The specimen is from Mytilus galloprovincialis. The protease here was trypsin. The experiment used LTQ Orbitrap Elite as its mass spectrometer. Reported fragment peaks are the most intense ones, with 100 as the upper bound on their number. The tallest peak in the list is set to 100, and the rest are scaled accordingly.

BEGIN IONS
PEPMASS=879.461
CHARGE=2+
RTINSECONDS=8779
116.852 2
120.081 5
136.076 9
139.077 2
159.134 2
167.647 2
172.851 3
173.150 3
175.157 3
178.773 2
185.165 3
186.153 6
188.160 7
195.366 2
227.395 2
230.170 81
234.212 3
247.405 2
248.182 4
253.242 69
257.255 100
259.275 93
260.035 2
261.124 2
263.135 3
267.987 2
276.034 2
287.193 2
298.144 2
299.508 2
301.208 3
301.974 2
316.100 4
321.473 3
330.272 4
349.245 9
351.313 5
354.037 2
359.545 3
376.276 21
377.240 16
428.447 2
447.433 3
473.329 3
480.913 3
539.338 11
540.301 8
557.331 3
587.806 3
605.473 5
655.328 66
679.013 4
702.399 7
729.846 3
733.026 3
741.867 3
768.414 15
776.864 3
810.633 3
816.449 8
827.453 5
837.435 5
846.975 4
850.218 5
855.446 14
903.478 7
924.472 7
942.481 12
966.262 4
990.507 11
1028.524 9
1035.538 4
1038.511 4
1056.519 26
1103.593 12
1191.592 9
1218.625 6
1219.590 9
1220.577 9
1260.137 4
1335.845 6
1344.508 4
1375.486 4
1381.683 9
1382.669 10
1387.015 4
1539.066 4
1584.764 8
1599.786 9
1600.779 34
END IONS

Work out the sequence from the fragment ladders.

The precursor has m/z 879.461 and charge 2+, which gives a neutral mass of 1756.907 Da.

y series, C-terminal end first, starting from the mass of water plus a proton (19.018):
y1 376.276: +357.258 = K(+229.16)
y2 539.338: +163.062 = Y
y3 702.399: +163.061 = Y
y4 816.449: +114.050 = N
y5 903.478: +87.029 = S
y6 990.507: +87.029 = S
y7 1103.593: +113.086 = L/I
y8 1218.625: +115.032 = D
y9 1381.683: +163.058 = Y
Mass difference, last y ion to MH+: 376.23 = F with the terminal +229.16

Here is the b series, read from the N-terminus and starting from a proton (1.007):
b1 377.240: +376.233 = F with the terminal +229.16
b2 540.301: +163.061 = Y
b3 655.328: +115.027 = D
b4 768.414: +113.086 = L/I
b5 855.446: +87.032 = S
b6 942.481: +87.035 = S
b7 1056.519: +114.038 = N
b8 1219.590: +163.071 = Y
Final b -> MH+ less water: 520.31 = a gap that could be K(+229.16) + Y

The sequence assigned to this spectrum is (+229.16)-FYDLSSNYYK(+229.16), and its computed mass is 1756.908 Da. Note that the steps do not separate L from I.

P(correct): 99%
Marked peaks: cleaved tag 230.170 | b3 655.328 | b7 1056.519 | y1 376.276 | b1 377.240 | b4 768.414 | b5 855.446 | b6 942.481 | y7 1103.593 | y2 539.338 | y6 990.507 | a7 1028.524 | imm(Y) 136.076 | b8 1219.590 | a1 349.245 | y9 1381.683 | a8 1191.592 | b2 540.301 | y4 816.449 | y5 903.478 | b6-H2O 924.472 | y3 702.399 | y8 1218.625 | b5-H2O 837.435 | a5 827.453 | imm(F) 120.081 | b7-H2O 1038.511